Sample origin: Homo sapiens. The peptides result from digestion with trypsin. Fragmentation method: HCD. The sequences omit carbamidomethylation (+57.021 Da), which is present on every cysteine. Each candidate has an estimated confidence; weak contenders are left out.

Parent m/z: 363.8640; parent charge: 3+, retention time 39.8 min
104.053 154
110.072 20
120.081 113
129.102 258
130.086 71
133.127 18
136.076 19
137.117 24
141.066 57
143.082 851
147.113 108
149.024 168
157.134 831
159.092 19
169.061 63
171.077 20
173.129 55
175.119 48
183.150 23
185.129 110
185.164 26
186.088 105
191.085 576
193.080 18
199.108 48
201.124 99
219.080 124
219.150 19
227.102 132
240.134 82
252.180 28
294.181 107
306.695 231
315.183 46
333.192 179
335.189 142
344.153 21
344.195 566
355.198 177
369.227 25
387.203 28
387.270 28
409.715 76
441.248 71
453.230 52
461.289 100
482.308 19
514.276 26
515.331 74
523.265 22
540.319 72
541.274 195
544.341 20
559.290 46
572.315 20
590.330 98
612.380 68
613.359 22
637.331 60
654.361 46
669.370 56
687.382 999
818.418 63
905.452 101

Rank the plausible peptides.
ALSMPEKWK
Confidence: very strong, 99%

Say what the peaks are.
* 147.11 = y1+
* 333.19 = y2+
* 461.29 = y3+
* 590.33 = y4+
* 687.38 = y5+
* 344.20 = y5++
* 818.42 = y6+
* 409.72 = y6++
* 905.45 = y7+
* 453.23 = y7++
* 185.13 = b2+
* 129.10 = y1-H2O+
* 130.09 = y1-NH3+
* 315.18 = y2-H2O+
* 572.32 = y4-H2O+
* 669.37 = y5-H2O+
* 335.19 = y5-H2O++
* 157.13 = a2+
* 173.13 = LS-CO internal
* 191.09 = SM-CO internal
* 199.11 = PE-CO internal
* 201.12 = LS internal
* 219.08 = SM internal
* 227.10 = PE internal
* 355.20 = PEK internal
* 541.27 = PEKW internal
* 104.05 = imm. M
* 159.09 = imm. W

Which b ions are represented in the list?
b2.

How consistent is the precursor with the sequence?
The m/z calculates to 363.8636, so the error is +1.2 ppm.

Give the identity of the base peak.
m/z 687.382 corresponds to y5+, i.e. the last 5 residues (PEKWK), charge 1+.